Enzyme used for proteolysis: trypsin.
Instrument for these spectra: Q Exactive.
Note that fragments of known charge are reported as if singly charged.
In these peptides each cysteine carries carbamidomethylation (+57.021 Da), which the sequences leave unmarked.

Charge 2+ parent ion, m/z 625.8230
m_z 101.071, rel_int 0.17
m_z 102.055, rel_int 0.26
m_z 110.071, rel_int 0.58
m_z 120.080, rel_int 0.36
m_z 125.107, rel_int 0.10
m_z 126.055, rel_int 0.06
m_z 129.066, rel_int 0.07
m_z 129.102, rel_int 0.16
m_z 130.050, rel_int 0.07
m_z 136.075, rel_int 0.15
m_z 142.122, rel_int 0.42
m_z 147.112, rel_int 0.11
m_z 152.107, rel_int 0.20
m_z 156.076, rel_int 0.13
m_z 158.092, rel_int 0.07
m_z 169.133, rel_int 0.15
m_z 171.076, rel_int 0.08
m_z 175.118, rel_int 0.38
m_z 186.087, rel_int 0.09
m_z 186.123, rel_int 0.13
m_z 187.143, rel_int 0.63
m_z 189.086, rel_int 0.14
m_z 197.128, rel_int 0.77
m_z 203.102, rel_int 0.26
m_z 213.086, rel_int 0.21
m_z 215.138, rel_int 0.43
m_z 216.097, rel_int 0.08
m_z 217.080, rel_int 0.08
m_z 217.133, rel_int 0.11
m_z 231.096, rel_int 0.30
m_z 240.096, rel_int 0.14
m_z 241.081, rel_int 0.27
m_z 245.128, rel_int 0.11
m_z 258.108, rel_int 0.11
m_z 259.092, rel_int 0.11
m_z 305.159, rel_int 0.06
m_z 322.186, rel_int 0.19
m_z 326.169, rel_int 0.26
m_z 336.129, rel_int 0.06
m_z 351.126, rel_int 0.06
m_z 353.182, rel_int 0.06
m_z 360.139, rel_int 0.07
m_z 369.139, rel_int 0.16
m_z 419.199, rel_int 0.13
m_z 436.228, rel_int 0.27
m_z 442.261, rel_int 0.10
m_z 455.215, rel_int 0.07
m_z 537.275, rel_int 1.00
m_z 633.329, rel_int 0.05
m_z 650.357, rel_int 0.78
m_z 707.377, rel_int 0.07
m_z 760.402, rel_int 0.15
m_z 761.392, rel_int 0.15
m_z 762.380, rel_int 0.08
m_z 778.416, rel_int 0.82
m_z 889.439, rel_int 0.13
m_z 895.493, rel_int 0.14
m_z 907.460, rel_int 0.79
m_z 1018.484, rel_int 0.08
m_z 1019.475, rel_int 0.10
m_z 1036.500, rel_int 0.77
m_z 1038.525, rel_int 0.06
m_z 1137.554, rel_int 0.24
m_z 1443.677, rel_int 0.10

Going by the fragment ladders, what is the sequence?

The precursor ion (m/z 625.8230, charge 2+) has a neutral mass of 1249.631 Da.

y ions in order from the C-terminus, measured from water plus a proton (19.018):
y1 175.118: +156.100 = R
y2 322.186: +147.068 = F
y3 436.228: +114.042 = N
y4 537.275: +101.047 = T
y5 650.357: +113.082 = L/I
y6 778.416: +128.059 = Q
y7 907.460: +129.044 = E
y8 1036.500: +129.040 = E
y9 1137.554: +101.054 = T
What is left from the last y ion to MH+: 113.08 = L/I

The matched peptide reads LTEEQLTNFR and has a calculated mass of 1249.630 Da. Caveat: nothing in these steps tells L from I.

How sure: secure, 99%
Assignments: 101.071 immonium Q | 102.055 immonium E | 120.080 immonium F | 158.092 y1-NH3 | 175.118 y1 | 187.143 a2 | 197.128 b2-H2O | 203.102 internal TE-CO | 213.086 internal TE-H2O | 215.138 b2 | 216.097 internal TN | 231.096 internal TE | 240.096 internal EQ-H2O | 241.081 internal EE-H2O | 258.108 internal EQ | 259.092 internal EE | 305.159 y2-NH3 | 322.186 y2 | 326.169 b3-H2O | 360.139 internal TEE | 419.199 y3-NH3 | 436.228 y3 | 455.215 b4-H2O | 537.275 y4 | 633.329 y5-NH3 | 650.357 y5 | 760.402 y6-H2O | 761.392 y6-NH3 | 778.416 y6 | 907.460 y7 | 1018.484 y8-H2O | 1019.475 y8-NH3 | 1036.500 y8 | 1137.554 y9